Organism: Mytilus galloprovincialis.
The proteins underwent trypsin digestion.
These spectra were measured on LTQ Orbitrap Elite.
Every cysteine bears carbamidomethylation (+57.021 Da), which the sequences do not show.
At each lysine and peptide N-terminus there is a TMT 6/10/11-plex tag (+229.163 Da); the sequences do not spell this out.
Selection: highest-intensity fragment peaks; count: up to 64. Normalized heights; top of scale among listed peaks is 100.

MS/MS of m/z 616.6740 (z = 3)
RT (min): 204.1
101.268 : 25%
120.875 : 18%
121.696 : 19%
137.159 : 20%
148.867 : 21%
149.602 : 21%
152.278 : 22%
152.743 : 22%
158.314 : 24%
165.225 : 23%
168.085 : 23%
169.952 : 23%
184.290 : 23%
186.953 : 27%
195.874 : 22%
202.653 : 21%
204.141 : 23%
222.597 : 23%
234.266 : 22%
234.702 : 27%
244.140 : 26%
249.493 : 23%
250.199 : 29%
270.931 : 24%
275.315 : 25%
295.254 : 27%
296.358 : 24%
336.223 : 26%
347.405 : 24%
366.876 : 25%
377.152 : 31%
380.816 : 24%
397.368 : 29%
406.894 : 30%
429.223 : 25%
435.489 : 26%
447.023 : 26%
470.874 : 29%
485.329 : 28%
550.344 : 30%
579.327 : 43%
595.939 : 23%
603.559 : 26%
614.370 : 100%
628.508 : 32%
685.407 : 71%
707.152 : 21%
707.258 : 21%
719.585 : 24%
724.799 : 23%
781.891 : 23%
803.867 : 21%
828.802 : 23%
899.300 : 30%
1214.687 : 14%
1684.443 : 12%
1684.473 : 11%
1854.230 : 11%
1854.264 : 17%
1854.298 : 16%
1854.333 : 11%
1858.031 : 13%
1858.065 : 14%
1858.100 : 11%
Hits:
  AALEAINELDLFGSR	90%
Chemical formula: C79[13C]4H135N20[15N]O26
Theoretical neutral mass: 1846.9992 Da
Cleavages seen: 4 of 14
Protein: Phosphorylase b kinase regulatory subunit (MGAL_10B023945, A0A8B6EZ59)
Precursor neutral mass: 1847.000 Da
Order not shown by the fragments: A1-L3, I6-D10, L11-R15
Peak annotations:
y2-H2O 244.140
b3 485.329
y5 579.327
b4 614.370
b5 685.407